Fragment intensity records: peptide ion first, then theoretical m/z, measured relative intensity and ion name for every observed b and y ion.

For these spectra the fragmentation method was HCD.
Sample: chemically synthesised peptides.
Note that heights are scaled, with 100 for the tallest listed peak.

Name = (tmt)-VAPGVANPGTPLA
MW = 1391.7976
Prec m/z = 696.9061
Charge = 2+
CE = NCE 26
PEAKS
(203.139, 4) <y2>, (300.192, 100) <y3>,
(329.239, 2) <b1>, (400.276, 8) <b2>,
(401.239, 3) <y4>, (554.350, 2) <b4>,
(555.314, 27) <y6>, (653.418, 9) <b5>,
(669.357, 4) <y7>, (724.456, 16) <b6>,
(838.498, 68) <b7>, (992.573, 5) <b9>,
(1093.620, 67) <b10>
//

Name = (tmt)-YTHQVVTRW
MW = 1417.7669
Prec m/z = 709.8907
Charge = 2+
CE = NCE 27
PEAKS
(361.198, 7) <y2>, (380.203, 20) <b4++>,
(393.234, 42) <b1>, (429.737, 23) <b5++>,
(462.246, 9) <y3>, (479.271, 19) <b6++>,
(494.281, 27) <b2>, (561.314, 13) <y4>,
(607.846, 100) <b8++>, (631.340, 27) <b3>,
(660.383, 18) <y5>, (759.399, 23) <b4>,
(788.441, 34) <y6>, (858.467, 36) <b5>,
(925.500, 43) <y7>, (957.536, 28) <b6>,
(1026.548, 72) <y8>, (1058.583, 9) <b7>
//

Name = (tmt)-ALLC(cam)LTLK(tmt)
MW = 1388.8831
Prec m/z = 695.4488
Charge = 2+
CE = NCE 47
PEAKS
(301.207, 100) <b1>, (376.276, 45) <y1>,
(414.291, 69) <b2>, (489.360, 15) <y2>,
(527.375, 27) <b3>, (590.407, 11) <y3>,
(687.406, 20) <b4>, (703.492, 4) <y4>,
(800.490, 6) <b5>, (863.522, 4) <y5>,
(901.538, 3) <b6>, (976.606, 2) <y6>
//

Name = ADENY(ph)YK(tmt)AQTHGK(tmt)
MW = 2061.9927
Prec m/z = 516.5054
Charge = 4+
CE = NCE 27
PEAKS
(187.071, 33) <b2>, (285.682, 9) <y3++>,
(316.114, 7) <b3>, (336.206, 11) <y4++>,
(376.276, 4) <y1>, (400.235, 10) <y5++>,
(409.924, 26) <y7+++>, (430.157, 3) <b4>,
(433.297, 16) <y2>, (435.753, 27) <y6++>,
(464.278, 60) <y8+++>, (545.288, 63) <y9+++>,
(583.303, 100) <y10+++>, (597.258, 2) <b7++>,
(626.317, 47) <y11+++>, (664.659, 50) <y12+++>,
(671.404, 4) <y4>, (673.187, 5) <b5>
//

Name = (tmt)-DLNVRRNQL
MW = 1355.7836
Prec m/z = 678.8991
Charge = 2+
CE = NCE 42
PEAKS
(345.197, 87) <b1>, (414.250, 10) <b5++>,
(450.262, 82) <y7++>, (458.281, 16) <b2>,
(492.301, 20) <b6++>, (506.804, 100) <y8++>,
(530.305, 25) <y4>, (549.323, 11) <b7++>,
(572.324, 56) <b3>, (613.352, 23) <b8++>,
(671.393, 73) <b4>, (785.474, 19) <y6>,
(899.517, 14) <y7>, (1012.601, 13) <y8>
//

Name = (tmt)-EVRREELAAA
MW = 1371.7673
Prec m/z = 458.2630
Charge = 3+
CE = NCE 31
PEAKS
(161.092, 31) <y2>, (359.213, 75) <b1>,
(385.745, 12) <b4++>, (507.788, 100) <y9++>,
(514.788, 24) <b6++>, (571.330, 30) <b7++>,
(606.849, 65) <b8++>, (642.367, 31) <b9++>
//

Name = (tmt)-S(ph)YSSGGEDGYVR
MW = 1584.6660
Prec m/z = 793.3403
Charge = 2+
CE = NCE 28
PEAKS
(175.119, 29) <y1>, (274.187, 4) <y2>,
(397.169, 26) <b1>, (437.251, 2) <y3>,
(494.272, 100) <y4>, (560.232, 2) <b2>,
(609.299, 14) <y5>, (647.264, 2) <b3>,
(734.296, 1) <b4>, (738.342, 3) <y6>,
(791.317, 1) <b5>, (795.363, 4) <y7>,
(848.339, 2) <b6>, (852.385, 10) <y8>,
(939.417, 10) <y9>, (977.381, 5) <b7>,
(1026.449, 11) <y10>, (1092.408, 15) <b8>,
(1149.430, 4) <b9>, (1189.512, 14) <y11>,
(1411.562, 3) <b11>
//

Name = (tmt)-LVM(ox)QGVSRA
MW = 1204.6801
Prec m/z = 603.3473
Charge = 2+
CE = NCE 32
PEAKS
(246.156, 7) <y2>, (333.188, 6) <y3>,
(343.254, 100) <b1>, (442.323, 52) <b2>,
(489.278, 13) <y5>, (558.823, 69) <b8++>,
(617.337, 22) <y6>, (717.417, 12) <b4>,
(764.372, 14) <y7>, (774.438, 18) <b5>,
(863.440, 24) <y8>, (873.507, 21) <b6>,
(960.539, 7) <b7>
//

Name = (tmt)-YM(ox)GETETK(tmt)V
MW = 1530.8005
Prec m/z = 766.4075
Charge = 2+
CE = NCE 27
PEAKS
(393.234, 71) <b1>, (475.344, 20) <y2>,
(540.269, 20) <b2>, (570.294, 9) <y8++>,
(576.392, 56) <y3>, (705.434, 24) <y4>,
(707.868, 100) <b8++>, (726.333, 31) <b4>,
(806.482, 48) <y5>, (827.381, 11) <b5>,
(956.423, 26) <b6>, (992.546, 31) <y7>,
(1139.582, 15) <y8>
//

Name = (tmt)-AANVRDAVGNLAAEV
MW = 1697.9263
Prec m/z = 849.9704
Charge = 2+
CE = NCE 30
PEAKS
(301.207, 9) <b1>, (513.798, 4) <b8++>,
(599.331, 17) <b10++>, (655.873, 35) <b11++>,
(691.391, 74) <b12++>, (726.910, 70) <b13++>,
(791.431, 100) <b14++>, (856.484, 9) <b6>
//

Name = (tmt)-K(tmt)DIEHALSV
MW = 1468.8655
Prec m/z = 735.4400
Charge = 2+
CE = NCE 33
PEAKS
(205.118, 3) <y2>, (472.794, 14) <b4++>,
(526.298, 4) <y5>, (541.324, 64) <b5++>,
(576.843, 100) <b6++>, (587.428, 1) <b1>,
(633.385, 62) <b7++>, (676.901, 21) <b8++>,
(702.455, 8) <b2>, (768.425, 2) <y7>,
(815.539, 2) <b3>, (944.582, 7) <b4>,
(1081.641, 2) <b5>
//

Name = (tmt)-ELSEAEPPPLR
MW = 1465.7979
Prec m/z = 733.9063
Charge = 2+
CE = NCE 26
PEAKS
(175.119, 10) <y1>, (359.213, 12) <b1>,
(385.256, 1) <y3>, (472.297, 7) <b2>,
(482.309, 2) <y4>, (559.329, 4) <b3>,
(579.361, 100) <y5>, (688.371, 12) <b4>,
(708.404, 2) <y6>, (759.409, 12) <b5>,
(779.441, 9) <y7>, (888.451, 91) <b6>,
(908.484, 3) <y8>, (985.504, 4) <b7>,
(995.516, 7) <y9>, (1108.600, 8) <y10>,
(1292.694, 4) <b10>
//

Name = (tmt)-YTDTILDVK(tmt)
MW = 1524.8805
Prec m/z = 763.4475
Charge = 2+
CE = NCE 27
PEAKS
(376.276, 23) <y1>, (393.234, 20) <b1>,
(475.344, 100) <y2>, (494.281, 8) <b2>,
(590.371, 13) <y3>, (609.308, 55) <b3>,
(703.455, 20) <y4>, (710.356, 12) <b4>,
(816.539, 6) <y5>, (823.440, 19) <b5>,
(917.587, 38) <y6>, (936.524, 10) <b6>,
(1032.614, 6) <y7>, (1051.551, 64) <b7>,
(1133.661, 13) <y8>, (1150.619, 8) <b8>
//